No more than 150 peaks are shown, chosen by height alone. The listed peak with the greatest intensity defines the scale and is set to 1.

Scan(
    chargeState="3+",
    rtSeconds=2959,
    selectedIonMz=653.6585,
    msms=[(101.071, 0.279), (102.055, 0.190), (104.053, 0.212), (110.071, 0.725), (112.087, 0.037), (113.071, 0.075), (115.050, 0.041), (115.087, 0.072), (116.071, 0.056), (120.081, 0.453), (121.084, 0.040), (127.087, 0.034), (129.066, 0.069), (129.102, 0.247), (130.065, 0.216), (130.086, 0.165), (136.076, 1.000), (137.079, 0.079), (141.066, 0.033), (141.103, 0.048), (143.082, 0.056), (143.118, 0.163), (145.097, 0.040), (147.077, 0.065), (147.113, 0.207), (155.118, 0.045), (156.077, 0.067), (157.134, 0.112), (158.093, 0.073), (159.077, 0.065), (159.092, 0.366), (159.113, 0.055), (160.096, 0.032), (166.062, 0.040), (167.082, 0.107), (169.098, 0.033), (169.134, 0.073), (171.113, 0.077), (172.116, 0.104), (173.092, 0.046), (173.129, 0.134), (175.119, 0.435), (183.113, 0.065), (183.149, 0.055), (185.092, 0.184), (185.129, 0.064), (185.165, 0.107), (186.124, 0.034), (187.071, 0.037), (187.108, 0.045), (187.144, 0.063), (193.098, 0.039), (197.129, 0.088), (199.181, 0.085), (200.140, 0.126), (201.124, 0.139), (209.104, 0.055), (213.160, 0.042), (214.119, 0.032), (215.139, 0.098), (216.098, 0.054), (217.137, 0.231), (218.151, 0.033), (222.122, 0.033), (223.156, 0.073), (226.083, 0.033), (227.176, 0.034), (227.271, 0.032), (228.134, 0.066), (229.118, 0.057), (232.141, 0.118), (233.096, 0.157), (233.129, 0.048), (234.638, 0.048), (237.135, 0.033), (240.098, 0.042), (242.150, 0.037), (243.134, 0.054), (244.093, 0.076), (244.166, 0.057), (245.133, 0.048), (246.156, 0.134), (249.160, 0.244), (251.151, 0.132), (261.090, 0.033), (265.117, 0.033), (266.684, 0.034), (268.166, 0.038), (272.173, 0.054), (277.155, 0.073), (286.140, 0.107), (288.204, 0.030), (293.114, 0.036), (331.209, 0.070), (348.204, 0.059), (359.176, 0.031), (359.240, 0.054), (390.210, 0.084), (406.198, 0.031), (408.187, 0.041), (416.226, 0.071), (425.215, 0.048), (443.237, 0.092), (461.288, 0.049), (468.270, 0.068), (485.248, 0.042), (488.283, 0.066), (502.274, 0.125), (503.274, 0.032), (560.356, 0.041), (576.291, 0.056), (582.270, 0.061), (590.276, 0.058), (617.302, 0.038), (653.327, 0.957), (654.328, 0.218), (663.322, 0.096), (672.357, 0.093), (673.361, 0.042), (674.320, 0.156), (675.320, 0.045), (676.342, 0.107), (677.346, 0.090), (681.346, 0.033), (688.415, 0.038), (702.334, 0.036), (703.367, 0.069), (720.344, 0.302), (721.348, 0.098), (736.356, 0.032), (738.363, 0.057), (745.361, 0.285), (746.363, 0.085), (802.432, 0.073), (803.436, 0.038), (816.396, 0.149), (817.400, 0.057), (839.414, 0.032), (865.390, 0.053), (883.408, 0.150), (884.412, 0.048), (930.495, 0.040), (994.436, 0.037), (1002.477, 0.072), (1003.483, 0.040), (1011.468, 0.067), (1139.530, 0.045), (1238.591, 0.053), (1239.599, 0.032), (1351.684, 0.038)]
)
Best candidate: EMPLHLVQQYGSWTNR (very high, 99%)
Modified residues: none
Theoretical neutral mass: 1957.9469 Da
Precursor error: +3.5 ppm
Bond coverage: 11 of 15
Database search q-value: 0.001
Observed mass: 1957.954 Da
Residues the ladder does not order: E1-M2, P3-H5, T14-N15
Peak identities: 101.07: immonium Q | 102.06: a1 | 104.05: immonium M | 110.07: immonium H | 112.09: immonium R-NH3 | 136.08: immonium Y | 137.08: immonium Y isotope | 158.09: y1-NH3 | 159.09: immonium W | 160.10: immonium W isotope | 175.12: y1 | 233.10: a2 | 261.09: b2 | 348.20: int PLH | 390.21: y3 | 461.29: int PLHL | 560.36: int PLHLV | 576.29: y4 | 590.28: b5-H2O | 663.32: y5 | 676.34: y11²⁺ | 688.42: int PLHLVQ | 702.33: y6-H2O | 703.37: b6-H2O | 720.34: y6 | 721.35: y6 isotope | 736.36: y12-NH3²⁺ | 802.43: b7-H2O | 803.44: b7-H2O isotope | 865.39: y7-H2O | 883.41: y7 | 884.41: y7 isotope | 930.50: b8-H2O | 994.44: y8-NH3 | 1011.47: y8 | 1139.53: y9 | 1238.59: y10 | 1239.60: y10 isotope | 1351.68: y11

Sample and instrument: Proteins were digested with trypsin. Precursors were fragmented using HCD.